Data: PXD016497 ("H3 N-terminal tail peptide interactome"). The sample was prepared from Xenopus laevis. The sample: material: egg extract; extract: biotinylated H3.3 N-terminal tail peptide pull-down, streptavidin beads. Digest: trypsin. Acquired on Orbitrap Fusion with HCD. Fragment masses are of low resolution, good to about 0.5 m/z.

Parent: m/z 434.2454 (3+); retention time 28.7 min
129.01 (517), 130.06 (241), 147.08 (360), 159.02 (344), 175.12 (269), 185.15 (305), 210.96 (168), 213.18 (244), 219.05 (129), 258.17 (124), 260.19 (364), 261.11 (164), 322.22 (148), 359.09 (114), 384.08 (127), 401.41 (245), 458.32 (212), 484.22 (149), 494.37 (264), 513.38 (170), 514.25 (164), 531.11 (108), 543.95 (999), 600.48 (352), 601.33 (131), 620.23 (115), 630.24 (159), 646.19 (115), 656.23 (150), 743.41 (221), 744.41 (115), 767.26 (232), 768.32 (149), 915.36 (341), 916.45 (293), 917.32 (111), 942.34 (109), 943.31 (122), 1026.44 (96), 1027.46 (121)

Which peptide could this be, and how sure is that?
VSAQGDLVRDLK
How sure: 0.99

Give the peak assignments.
147.08 y1, 260.19 y2, 630.24 y5, 743.41 y6, 915.36 y8, 458.32 y8++, 401.41 y11+++, 258.17 b3, 129.01 y1-H2O, 159.02 a2, 744.41 y6 13C